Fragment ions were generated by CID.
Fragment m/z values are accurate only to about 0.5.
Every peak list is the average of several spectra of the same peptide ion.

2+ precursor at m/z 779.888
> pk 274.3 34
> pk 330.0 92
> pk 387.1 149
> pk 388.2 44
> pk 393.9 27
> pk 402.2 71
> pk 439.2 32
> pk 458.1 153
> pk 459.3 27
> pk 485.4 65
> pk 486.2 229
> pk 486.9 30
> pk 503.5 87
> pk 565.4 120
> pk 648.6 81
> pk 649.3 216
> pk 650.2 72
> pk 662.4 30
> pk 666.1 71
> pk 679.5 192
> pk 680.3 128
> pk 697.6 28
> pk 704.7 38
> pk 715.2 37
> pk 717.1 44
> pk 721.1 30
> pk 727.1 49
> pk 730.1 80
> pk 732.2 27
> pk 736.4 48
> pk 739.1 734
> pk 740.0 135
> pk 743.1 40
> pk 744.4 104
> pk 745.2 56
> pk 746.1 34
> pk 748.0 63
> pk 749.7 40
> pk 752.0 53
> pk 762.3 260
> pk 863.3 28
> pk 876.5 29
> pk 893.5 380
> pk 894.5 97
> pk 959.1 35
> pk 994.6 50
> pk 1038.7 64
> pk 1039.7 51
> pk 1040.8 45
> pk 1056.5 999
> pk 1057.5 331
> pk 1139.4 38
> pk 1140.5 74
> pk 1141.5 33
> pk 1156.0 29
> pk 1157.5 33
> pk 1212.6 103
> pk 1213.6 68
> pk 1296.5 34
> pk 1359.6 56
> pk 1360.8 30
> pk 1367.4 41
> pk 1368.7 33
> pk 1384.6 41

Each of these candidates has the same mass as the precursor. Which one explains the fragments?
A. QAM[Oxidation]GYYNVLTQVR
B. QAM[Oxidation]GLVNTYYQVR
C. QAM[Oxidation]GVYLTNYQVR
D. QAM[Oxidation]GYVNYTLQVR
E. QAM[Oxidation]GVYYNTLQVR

Best fit: C

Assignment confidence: very strong, 99%
Explained peaks: 274.3: y2 | 402.2: y3 | 565.4: y4 | 679.5: y5 | 893.5: y7 | 1056.5: y8 | 1212.6: y10 | 1359.6: y11 | 503.5: b5 | 666.1: b6 | 994.6: b9 | 1157.5: b10 | 1384.6: b12 | 662.4: y5-NH3 | 876.5: y7-NH3 | 330.0: b3-NH3 | 387.1: b4-NH3 | 485.4: b5-H2O | 486.2: b5-NH3 | 649.3: b6-NH3 | 863.3: b8-NH3 | 1139.4: b10-H2O | 1140.5: b10-NH3 | 762.3: b7-NH3 or y6-H2O | 388.2: b4-NH3 iso1 | 650.2: b6-NH3 iso1 | 894.5: y7 iso1 | 1057.5: y8 iso1 | 1141.5: b10-NH3 iso1 | 1213.6: y10 iso1